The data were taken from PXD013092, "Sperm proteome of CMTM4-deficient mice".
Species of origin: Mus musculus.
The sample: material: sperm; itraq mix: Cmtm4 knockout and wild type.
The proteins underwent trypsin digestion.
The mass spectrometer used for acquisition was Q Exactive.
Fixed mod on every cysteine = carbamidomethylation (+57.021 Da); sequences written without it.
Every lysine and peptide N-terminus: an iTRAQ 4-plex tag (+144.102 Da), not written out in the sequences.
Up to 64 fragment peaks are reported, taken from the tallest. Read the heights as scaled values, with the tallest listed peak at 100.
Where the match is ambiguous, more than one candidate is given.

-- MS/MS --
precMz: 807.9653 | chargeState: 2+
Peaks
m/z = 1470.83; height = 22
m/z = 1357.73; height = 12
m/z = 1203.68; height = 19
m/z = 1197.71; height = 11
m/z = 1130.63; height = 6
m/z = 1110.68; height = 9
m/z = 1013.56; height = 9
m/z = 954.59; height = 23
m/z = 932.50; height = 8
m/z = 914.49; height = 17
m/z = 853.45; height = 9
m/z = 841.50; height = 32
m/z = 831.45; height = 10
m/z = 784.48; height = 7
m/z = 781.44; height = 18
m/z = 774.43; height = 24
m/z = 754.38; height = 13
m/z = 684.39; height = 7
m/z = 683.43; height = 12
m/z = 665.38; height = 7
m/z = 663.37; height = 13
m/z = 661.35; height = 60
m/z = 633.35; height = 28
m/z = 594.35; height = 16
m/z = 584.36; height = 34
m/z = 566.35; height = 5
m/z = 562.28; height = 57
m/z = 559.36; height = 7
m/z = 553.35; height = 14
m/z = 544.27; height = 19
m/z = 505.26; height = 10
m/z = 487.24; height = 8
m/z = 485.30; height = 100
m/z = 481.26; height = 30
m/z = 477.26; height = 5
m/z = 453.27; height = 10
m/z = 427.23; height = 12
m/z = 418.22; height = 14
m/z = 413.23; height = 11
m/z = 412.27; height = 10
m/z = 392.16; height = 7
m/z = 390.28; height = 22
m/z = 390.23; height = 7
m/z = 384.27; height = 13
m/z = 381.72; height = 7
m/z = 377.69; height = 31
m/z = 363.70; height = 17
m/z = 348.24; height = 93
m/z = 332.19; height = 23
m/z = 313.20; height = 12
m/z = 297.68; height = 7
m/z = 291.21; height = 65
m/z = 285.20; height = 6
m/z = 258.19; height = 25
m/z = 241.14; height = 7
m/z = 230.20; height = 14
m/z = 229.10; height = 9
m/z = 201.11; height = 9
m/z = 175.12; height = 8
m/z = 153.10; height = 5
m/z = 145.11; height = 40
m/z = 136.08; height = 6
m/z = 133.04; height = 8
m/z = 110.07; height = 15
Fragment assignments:
  291.21 y1
  348.24 y2
  485.30 y3
  584.36 y4
  683.43 y5
  784.48 y6
  841.50 y7
  954.59 y8
  1110.68 y10
  1197.71 y11
  1357.73 y12
  258.19 b1
  418.22 b2
  505.26 b3
  562.28 b4
  661.35 b5
  774.43 b6
  831.45 b7
  932.50 b8
  1130.63 b10
  566.35 y4-H2O
  487.24 b3-H2O
  544.27 b4-H2O
  914.49 b8-H2O
  1013.56 b9-H2O
  230.20 a1
  390.23 a2
  477.26 a3
  633.35 a5
  110.07 immonium H
  133.04 immonium C(cam)
  145.11 tag ion
Candidates, best first:
- LCSGVLGTVVHGK - 0.99
Mods: only the fixed ones; Elemental formula: C65[13C]6H123N19[15N]2O19S; Monoisotopic mass: 1613.9167 Da; Error: -0.4 ppm; Share of listed intensity explained: 66%; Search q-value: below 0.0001; Protein: Mitochondrial carrier homolog 2 (Mtch2, Q791V5); Protein's organism: Mus musculus; Order not fixed by the main ion series: none